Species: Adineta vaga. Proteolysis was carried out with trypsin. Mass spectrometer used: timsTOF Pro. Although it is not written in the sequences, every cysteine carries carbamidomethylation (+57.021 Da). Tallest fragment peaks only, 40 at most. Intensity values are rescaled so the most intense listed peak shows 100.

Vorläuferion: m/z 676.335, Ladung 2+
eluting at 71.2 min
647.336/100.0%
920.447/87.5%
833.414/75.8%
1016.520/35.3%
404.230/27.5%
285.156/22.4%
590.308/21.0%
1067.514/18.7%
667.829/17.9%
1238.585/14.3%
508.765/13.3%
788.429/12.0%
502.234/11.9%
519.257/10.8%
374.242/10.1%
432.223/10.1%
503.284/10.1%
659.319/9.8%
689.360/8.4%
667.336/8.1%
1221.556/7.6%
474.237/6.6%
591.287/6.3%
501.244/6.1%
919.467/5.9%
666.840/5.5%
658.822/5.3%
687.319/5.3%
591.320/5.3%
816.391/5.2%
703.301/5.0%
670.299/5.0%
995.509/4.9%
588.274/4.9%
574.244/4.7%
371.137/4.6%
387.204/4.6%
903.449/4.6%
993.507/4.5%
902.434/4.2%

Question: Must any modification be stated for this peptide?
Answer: No reportable modification.

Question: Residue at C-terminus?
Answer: It is lysine (K).

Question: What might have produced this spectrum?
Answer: IGNFSWGSEGVAK
Reliability: 99%

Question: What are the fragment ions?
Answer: 374.242 y4 | 503.284 y5 | 590.308 y6 | 647.336 y7 | 833.414 y8 | 920.447 y9 | 1067.514 y10 | 591.287 y11++ | 1238.585 y12 | 285.156 b3 | 432.223 b4 | 519.257 b5 | 816.391 y8-NH3 | 902.434 y9-H2O | 1221.556 y12-NH3 | 501.244 b5-H2O | 502.234 b5-NH3 | 687.319 b6-H2O | 404.230 a4 | 667.336 precursor-H2O++ | 667.829 precursor-NH3++

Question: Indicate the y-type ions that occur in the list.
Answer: y4, y5, y6, y7, y8, y9, y10, y11 and y12.